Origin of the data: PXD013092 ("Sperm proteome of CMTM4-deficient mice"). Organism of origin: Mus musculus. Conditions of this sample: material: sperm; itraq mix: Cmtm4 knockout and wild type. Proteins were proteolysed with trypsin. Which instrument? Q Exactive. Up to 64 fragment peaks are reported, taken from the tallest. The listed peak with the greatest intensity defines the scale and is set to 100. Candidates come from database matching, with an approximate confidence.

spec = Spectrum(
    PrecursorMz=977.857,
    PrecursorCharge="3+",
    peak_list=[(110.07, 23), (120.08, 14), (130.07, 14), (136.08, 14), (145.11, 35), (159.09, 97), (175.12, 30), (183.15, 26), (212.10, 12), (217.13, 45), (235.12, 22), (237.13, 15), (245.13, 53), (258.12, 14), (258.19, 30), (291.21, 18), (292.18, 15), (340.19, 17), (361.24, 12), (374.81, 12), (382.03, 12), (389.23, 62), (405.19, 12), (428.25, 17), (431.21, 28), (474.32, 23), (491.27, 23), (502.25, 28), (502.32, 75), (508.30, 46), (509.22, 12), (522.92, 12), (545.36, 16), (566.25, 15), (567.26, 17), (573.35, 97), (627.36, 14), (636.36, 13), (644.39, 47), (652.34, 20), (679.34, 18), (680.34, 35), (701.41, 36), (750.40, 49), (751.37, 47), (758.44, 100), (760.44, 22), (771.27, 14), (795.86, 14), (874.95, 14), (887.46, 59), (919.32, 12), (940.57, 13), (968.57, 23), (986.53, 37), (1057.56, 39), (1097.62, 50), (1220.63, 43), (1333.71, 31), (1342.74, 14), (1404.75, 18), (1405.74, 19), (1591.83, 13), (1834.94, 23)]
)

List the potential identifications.
[iTRAQ4plex]-LMLAAGGPLEPFWALYAVHNQPHVR 0.99

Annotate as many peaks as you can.
b7 (758.44), b4 (573.35), imm W (159.09), b3 (502.32), b2 (389.23), y7 (887.46), internal PF (245.13), b10 (1097.62), y6 (750.40), b5 (644.39), y4 (508.30), internal PF-CO (217.13), y10 (1220.63), y9 (1057.56), y8 (986.53), b6 (701.41), cleaved tag (145.11), y11 (1333.71), y1 (175.12), b1 (258.19), internal PFW (431.21), internal PFWA (502.25), a3 (474.32), y4-NH3 (491.27), imm H (110.07), b9 (968.57), y15 (1834.94), internal PH (235.12), y12 (1404.75), internal PLE (340.19), a4 (545.36), internal VH (237.13), imm Y (136.08), imm F (120.08), internal WA (258.12), a9 (940.57), y5 (636.36), internal GGP (212.10), internal FWA (405.19), a2 (361.24)

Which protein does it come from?
Sulfite oxidase, mitochondrial (Suox, Q8R086), residues 126 to 150.

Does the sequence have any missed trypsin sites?
It has none.

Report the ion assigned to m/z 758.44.
The signal at m/z 758.44 is annotated b7: the first 7 residues (LMLAAGG), charge 1+.